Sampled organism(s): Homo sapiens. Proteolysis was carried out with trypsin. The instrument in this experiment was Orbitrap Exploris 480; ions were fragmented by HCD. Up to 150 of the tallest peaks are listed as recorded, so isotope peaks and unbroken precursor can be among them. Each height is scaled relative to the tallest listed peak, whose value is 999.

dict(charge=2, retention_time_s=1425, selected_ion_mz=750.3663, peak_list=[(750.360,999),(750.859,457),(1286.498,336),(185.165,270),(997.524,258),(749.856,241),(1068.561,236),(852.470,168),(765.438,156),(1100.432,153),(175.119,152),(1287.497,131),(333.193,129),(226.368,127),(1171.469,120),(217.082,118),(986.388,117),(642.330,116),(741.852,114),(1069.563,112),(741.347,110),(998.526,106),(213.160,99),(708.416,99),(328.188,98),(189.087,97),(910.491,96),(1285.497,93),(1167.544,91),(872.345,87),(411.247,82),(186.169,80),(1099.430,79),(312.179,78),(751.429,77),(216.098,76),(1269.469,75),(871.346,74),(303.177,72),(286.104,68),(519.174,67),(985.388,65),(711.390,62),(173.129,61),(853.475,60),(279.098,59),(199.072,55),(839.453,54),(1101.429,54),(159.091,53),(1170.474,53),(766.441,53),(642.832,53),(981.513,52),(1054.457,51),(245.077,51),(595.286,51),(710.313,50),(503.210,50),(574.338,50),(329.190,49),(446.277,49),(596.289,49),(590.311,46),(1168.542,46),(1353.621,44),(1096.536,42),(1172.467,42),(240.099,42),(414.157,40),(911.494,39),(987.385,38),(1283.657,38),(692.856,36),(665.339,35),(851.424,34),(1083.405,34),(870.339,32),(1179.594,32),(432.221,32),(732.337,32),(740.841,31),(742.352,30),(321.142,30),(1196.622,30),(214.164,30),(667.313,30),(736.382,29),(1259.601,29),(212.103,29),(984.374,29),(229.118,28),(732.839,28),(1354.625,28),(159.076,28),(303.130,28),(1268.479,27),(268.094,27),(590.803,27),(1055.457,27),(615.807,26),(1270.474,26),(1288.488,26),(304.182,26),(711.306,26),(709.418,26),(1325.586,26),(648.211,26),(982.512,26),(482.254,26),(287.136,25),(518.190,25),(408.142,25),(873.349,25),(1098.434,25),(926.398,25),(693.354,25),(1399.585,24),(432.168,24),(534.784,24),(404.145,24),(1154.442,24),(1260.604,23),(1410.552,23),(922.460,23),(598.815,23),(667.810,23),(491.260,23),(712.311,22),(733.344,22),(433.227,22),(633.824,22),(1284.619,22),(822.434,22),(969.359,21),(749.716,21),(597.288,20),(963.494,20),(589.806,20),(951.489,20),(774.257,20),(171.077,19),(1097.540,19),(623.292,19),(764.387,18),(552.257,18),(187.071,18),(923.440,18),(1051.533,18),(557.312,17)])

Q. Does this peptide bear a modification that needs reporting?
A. None.

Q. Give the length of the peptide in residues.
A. The peptide has 13 residues.

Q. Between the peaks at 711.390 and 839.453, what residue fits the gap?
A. The separation is 128.063, consistent with glutamine (Q) at residue mass 128.059.

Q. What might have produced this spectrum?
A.
  DTSQASAQHQLWK (99%)

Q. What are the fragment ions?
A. immonium W at 159.091; a2 at 189.087; b2-18 at 199.072; b2 at 217.082; b3-18 at 286.104; internal SQA at 287.136; y2 at 333.193; y3 at 446.277; b5 at 503.210; y9(2+) at 534.784; y4-17 at 557.312; y4 at 574.338; y10-18(2+) at 589.806; y10(2+) at 598.815; y11(2+) at 642.330; y11(2+) isotope at 642.832; y12(2+) at 692.856; y12(2+) isotope at 693.354; y5 at 711.390; precursor-17(2+) at 741.852; precursor-17(2+) isotope at 742.352; y6-17 at 822.434; y6 at 839.453; y7 at 910.491; y7 isotope at 911.494; b9 at 926.398; y8 at 997.524; y8 isotope at 998.526; y9-17 at 1051.533; b10 at 1054.457; b10 isotope at 1055.457; y9 at 1068.561; y9 isotope at 1069.563; b11 at 1167.544; b11 isotope at 1168.542; y10-17 at 1179.594; y10 at 1196.622; y11 at 1283.657; b12 at 1353.621; b12 isotope at 1354.625